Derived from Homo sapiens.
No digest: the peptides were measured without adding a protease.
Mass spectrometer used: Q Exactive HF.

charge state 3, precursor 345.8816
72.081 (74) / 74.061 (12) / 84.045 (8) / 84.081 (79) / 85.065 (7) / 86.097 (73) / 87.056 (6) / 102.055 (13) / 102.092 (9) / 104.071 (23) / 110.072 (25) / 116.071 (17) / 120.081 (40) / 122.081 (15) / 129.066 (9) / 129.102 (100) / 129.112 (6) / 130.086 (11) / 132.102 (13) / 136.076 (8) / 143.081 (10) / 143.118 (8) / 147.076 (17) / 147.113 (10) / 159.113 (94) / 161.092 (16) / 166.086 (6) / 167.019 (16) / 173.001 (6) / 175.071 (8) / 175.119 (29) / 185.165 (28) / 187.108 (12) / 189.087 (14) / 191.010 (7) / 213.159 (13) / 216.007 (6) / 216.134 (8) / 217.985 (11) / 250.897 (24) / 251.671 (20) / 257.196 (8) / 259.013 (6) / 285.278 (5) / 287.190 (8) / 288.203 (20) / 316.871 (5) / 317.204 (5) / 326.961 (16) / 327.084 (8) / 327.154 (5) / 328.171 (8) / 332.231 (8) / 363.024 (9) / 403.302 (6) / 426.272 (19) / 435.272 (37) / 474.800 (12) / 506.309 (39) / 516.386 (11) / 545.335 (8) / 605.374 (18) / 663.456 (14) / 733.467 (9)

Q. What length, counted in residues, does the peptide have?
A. 9 residues.

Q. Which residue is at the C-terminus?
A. Arginine, R.

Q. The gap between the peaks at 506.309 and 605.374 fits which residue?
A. Subtraction gives 99.065, which matches the residue mass of valine (V) (99.068).

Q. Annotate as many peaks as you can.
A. 175.119 (y(1) +R), 288.203 (y(2) +L), 435.272 (y(3) +F), 506.309 (y(4) +A), 605.374 (y(5) +V), 733.467 (y(6) +K), 474.800 (y(8)++ +SK), 316.871 (y(8)+++), 175.071 (b(2) +SS), 216.134 (b(4)++ +KK), 143.081 (b(3)-H2O++), 147.076 (a(2)), 72.081 (imm. V), 84.081 (imm. K-NH3), 86.097 (imm. L/I), 120.081 (imm. F), 129.112 (imm. R), 317.204 (y(8)+++ 13C)

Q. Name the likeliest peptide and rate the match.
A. SSKKVAFLR
P(correct): 99%